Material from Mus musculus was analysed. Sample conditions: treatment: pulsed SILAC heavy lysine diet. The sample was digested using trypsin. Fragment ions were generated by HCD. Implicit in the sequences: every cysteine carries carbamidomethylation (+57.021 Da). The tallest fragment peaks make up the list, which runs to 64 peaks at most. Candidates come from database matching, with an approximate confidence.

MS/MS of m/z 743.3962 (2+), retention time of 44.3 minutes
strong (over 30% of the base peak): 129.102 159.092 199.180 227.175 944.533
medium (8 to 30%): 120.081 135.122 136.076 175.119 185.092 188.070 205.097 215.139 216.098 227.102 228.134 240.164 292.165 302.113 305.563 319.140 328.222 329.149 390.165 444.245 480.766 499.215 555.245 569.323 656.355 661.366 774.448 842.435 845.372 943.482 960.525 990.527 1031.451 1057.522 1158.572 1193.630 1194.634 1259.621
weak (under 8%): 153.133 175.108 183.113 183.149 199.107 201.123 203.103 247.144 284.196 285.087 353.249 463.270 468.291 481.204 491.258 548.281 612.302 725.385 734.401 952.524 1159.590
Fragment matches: 153.133 = y1 | 240.164 = y2 | 353.249 = y3 | 569.323 = y5 | 656.355 = y6 | 842.435 = y7 | 943.482 = y8 | 1057.522 = y9 | 1158.572 = y10 | 1259.621 = y11 | 227.175 = b2 | 328.222 = b3 | 135.122 = y1-H2O | 199.180 = a2 | 159.092 = imm W
ID: ILTTNTWSSELSK[+6.0201] - 0.99
PTMs: a heavy SILAC label on K13; Theoretical neutral mass: 1484.7818 Da; Explained intensity: 35%; Backbone bonds with an ion: 10 of 12; Source protein: UDP-glucose 6-dehydrogenase (Ugdh, O70475); Position in protein: 208-220; Taxon: Mus musculus